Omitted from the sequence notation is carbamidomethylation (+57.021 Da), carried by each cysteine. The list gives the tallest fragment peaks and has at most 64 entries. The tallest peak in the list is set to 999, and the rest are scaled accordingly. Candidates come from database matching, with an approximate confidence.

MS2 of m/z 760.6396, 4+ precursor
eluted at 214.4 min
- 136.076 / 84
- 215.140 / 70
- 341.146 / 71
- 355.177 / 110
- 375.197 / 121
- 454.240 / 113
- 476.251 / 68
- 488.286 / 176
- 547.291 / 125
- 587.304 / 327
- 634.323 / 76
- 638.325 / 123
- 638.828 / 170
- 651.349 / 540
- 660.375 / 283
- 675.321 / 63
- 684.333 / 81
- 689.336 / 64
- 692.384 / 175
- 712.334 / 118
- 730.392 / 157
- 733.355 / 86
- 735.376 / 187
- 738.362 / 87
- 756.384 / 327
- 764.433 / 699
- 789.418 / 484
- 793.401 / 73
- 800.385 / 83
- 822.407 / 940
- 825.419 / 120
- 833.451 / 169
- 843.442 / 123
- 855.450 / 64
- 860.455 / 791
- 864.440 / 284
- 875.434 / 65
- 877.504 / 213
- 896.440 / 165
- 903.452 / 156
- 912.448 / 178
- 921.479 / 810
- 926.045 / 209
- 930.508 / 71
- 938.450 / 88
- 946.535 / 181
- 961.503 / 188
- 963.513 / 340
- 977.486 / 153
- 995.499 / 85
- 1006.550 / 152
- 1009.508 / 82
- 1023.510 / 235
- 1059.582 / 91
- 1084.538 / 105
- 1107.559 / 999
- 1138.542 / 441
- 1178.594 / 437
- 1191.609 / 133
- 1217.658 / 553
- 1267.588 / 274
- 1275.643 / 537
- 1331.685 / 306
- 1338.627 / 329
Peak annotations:
375.197	y3
488.286	y4
651.349	y5
764.433	y6
877.504	y7
1006.550	y8
1217.658	y10
1331.685	y11
730.392	y12++
855.450	y22+++
476.251	b4
547.291	b5
660.375	b6
789.418	b7
860.455	b8
1023.510	b9
1138.542	b10
1267.588	b11
1338.627	b12
634.323	y5-NH3
756.384	precursor-NH3++++
341.146	int PNE
454.240	int KNPN
136.076	imm(Y)
Candidate sequences: {"KFEAALEAYDEAIEKNPNEILYLNNK": "firm, 99%"}
Theoretical neutral mass: 3038.5237 Da | Explained intensity: 44% | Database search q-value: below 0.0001 | From protein: Hsp70-Hsp90 organising protein (BN1205_055940, V4Z8C9) | Position in protein: 259-284 | Protein's organism: Toxoplasma gondii

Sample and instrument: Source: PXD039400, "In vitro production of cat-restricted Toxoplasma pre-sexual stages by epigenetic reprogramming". The study's record names Homo sapiens and Toxoplasma gondii RH. Recorded for this sample: strain: RH AP2XII-1 mAID / AP2XI-2 mAID; material: infected human foreskin fibroblast cells; genotype: AP2XII-1 and AP2XI-2 conditional double knockdown (auxin-inducible degron); treatment: indole-3-acetic acid (AP2 depletion); time: 48 h; medium: DMEM with 10% fetal bovine serum. Protease for the digest: trypsin. The instrument in this experiment was Q Exactive HF.